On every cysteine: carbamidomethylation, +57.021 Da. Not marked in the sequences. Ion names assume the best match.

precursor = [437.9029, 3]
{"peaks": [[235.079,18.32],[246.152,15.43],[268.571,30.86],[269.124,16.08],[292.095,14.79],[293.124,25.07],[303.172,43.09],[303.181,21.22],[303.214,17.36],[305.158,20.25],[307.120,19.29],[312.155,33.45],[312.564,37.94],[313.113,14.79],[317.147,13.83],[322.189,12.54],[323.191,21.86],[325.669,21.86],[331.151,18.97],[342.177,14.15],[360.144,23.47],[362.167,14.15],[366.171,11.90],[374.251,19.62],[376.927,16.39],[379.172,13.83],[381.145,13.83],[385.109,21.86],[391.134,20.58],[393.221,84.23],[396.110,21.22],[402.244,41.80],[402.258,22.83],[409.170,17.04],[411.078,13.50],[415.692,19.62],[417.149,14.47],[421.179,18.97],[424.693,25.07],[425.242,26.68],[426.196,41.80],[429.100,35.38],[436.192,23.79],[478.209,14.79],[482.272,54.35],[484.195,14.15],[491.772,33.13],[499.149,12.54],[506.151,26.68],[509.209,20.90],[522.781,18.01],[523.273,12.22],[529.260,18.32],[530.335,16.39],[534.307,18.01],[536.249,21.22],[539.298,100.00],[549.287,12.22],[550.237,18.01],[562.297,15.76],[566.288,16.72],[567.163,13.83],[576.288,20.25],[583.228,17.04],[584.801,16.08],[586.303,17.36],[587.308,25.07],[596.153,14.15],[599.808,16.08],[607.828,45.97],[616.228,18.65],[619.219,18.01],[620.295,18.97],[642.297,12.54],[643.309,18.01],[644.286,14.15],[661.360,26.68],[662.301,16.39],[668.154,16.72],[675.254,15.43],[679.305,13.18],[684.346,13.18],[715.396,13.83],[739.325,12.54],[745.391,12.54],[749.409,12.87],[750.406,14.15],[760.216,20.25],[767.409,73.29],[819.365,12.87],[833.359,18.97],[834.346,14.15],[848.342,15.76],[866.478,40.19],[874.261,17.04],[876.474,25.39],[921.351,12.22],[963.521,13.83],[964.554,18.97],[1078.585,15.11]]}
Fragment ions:
ion	m/z
y2+	246.15
y3+	303.18
b3-H2O+	331.15
y4+	402.24
y9++	482.27
y5+	539.30
b6-H2O+	642.30
y7-H2O+	749.41
y7+	767.41
y8+	866.48
y9+	963.52
Peptide call: HPNPVDLHVGAR, confident
PTMs: none | Error: +1.9 ppm | Explained intensity: 18% | Backbone bonds with an ion: 7 of 11 | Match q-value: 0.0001 | Protein: HTH transcriptional regulator (hipB, A0A0H3C2L6) | Position in protein: 12-23 | Species: Caulobacter vibrioides | Neutral mass: 1310.687 Da | Order not fixed by the main ion series: H1-N3, D6-L7, A11-R12

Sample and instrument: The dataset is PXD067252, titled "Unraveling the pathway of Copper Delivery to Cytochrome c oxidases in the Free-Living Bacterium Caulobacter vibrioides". In terms of species, the sample is from Caulobacter vibrioides NA1000. Conditions of this sample: strain: NA1000; material: whole cells. The protease used was trypsin. Instrument of acquisition: timsTOF Pro.